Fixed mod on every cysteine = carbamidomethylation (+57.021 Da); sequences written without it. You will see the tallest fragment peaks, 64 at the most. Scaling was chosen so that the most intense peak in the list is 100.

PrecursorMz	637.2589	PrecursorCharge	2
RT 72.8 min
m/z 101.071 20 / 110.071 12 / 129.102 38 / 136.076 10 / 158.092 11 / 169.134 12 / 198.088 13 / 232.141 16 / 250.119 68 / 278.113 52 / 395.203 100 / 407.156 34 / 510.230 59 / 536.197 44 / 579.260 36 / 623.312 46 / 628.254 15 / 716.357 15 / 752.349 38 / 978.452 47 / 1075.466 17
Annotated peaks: 232.141 (y(2)+ +GR) | 395.203 (y(3)+ +Y) | 510.230 (y(4)+ +D) | 623.312 (y(5)+ +L) | 752.349 (y(6)+ +E) | 978.452 (y(8)+ +PE) | 158.092 (y(1)-NH3+) | 198.088 (b(2)-H3PO4+) | 101.071 (a(1)+) | 628.254 (prec-H2O++) | 136.076 (immonium Y)
Potential peptides:
1. QS(ph)PEELDYGR (firm, 99%)
PTMs: phosphorylation on S2
Elemental formula: C50H77N14O23P
Precursor error: +0.7 ppm
Matched intensity: 54%
Bond coverage: 6 of 9
From protein: Calcineurin-interacting protein 2 (cnp-2, Q9U2D6)
Protein positions: 526-535
Residues the ladder does not order: Q1-S2, P3-E4, G9-R10

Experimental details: The biological source of the sample is Caenorhabditis elegans. Conditions of this sample: material: whole animals, neuronal proteins labelled by TurboID; genotype: pan-neuronal pkc-1(A160E) gain of function; pan-neuronal TurboID; time: young adult; extract: streptavidin-enriched proteins, phosphopeptides. The protease here was trypsin. Instrument: Q Exactive HF, HCD.